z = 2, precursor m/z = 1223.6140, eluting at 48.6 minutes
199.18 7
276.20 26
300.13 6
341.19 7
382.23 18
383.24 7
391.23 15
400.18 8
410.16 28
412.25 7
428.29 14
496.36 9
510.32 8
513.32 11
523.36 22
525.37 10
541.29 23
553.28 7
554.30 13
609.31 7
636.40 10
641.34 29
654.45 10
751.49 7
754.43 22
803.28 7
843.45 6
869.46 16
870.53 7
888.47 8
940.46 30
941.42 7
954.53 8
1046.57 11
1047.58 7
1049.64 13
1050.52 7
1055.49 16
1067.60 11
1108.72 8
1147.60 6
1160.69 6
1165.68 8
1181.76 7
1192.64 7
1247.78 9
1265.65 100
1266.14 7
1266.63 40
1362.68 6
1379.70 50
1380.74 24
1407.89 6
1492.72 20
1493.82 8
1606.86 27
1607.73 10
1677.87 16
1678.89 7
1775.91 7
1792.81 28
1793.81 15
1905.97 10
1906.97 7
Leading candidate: EAGGLLLDANLNPLDADLSYDTR
Match confidence: 0.99
Mods: none; Chemical formula: C105H168N28O39; Calculated monoisotopic mass: 2445.2023 Da; Precursor mass error: +4.5 ppm; Bonds covered: 16 of 22; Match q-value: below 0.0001; From protein: Inositol-phosphate phosphatase (Nmar_0268, A9A336); Residues: 223-245; Organism: Nitrosopumilus maritimus; Precursor neutral mass: 2445.213 Da; Residues the ladder does not order: E1-L5, P13-L14, T22-R23
Peak annotations:
199.18 7 ?
276.20 26 y2
300.13 6 ?
341.19 7 ?
382.23 18 ?
383.24 7 ?
391.23 15 y3
400.18 8 a5
410.16 28 b5-H2O
412.25 7 ?
428.29 14 b5
496.36 9 ?
510.32 8 ?
513.32 11 a6
523.36 22 b6-H2O
525.37 10 ?
541.29 23 b6
553.28 7 ?
554.30 13 y4
609.31 7 ?
636.40 10 b7-H2O
641.34 29 y5
654.45 10 b7
751.49 7 b8-H2O
754.43 22 y6
803.28 7 ?
843.45 6 ?
869.46 16 y7
870.53 7 y7 isotope
888.47 8 ?
940.46 30 y8
941.42 7 y8 isotope
954.53 8 b10
1046.57 11 ?
1047.58 7 ?
1049.64 13 b11-H2O
1050.52 7 ?
1055.49 16 y9
1067.60 11 b11
1108.72 8 ?
1147.60 6 ?
1160.69 6 ?
1165.68 8 ?
1181.76 7 b12
1192.64 7 ?
1247.78 9 ?
1265.65 100 y11
1266.14 7 ?
1266.63 40 ?
1362.68 6 y12-NH3
1379.70 50 y12
1380.74 24 y12 isotope
1407.89 6 ?
1492.72 20 y13
1493.82 8 y13 isotope
1606.86 27 y14
1607.73 10 y14 isotope
1677.87 16 y15
1678.89 7 y15 isotope
1775.91 7 y16-NH3
1792.81 28 y16
1793.81 15 y16 isotope
1905.97 10 y17
1906.97 7 y17 isotope

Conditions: This sample is of Nitrosopumilus maritimus SCM1 origin. Conditions of this sample: strain: SCM1; material: whole cells; medium: trace metal clean medium with 1 mM ammonia. The enzyme used for digestion was trypsin. For these measurements the instrument was Orbitrap Fusion. Expect fragment mass errors of up to 0.5 m/z.